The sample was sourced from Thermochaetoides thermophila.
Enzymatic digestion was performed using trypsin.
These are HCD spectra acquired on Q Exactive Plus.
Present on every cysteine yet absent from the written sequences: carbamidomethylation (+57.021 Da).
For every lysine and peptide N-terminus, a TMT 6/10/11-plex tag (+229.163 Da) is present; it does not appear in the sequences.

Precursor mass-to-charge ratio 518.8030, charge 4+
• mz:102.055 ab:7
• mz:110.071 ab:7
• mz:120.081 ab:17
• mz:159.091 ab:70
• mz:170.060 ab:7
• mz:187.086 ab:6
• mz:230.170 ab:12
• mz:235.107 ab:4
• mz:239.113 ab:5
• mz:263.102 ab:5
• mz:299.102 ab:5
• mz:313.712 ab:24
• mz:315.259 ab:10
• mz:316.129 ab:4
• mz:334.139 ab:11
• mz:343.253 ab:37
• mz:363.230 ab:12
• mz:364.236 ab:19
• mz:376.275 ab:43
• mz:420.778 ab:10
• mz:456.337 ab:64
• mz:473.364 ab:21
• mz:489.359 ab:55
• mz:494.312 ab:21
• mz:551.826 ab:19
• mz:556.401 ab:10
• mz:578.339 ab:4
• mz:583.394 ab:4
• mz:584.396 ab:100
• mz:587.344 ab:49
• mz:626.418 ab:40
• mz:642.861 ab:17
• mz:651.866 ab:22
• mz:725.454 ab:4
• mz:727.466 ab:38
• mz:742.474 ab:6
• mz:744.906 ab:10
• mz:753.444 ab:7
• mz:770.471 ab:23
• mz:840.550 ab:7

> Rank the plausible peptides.
ILQWEADFLTHLK
Reliability: almost certain

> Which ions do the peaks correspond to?
584.396 is b3, 159.091 is Imm-W, 456.337 is b2, 489.359 is y2, 587.344 is y8 2+, 376.275 is y1, 626.418 is y3, 727.466 is y4, 343.253 is b1, 313.712 is y3 2+, 770.471 is b4, 651.866 is y9 2+, 494.312 is y6 2+, 364.236 is y4 2+, 551.826 is y7 2+, 120.081 is Imm-F, 642.861 is y9-H2O 2+, 230.170 is intact tag, 334.139 is int. ADF, 556.401 is a3, 744.906 is y10 2+, 420.778 is y5 2+, 315.259 is a1, 102.055 is Imm-E, 110.071 is Imm-H, 840.550 is y5, 753.444 is b4-NH3, 239.113 is int. TH, 263.102 is int. DF, 316.129 is int. WE, 578.339 is y8-H2O 2+, 235.107 is int. DF-CO

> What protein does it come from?
ATP synthase subunit alpha (CTHT_0073120, G0SHR7, Chaetomium thermophilum), residues 502 to 514.

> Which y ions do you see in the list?
y1, y2, y3, y4, y5, y6, y7, y8, y9 and y10.

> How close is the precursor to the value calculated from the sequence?
From the calculated m/z, 518.8041, an error of -2.1 ppm follows.

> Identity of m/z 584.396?
The signal at m/z 584.396 is annotated b3: the first 3 residues (ILQ), charge 1+.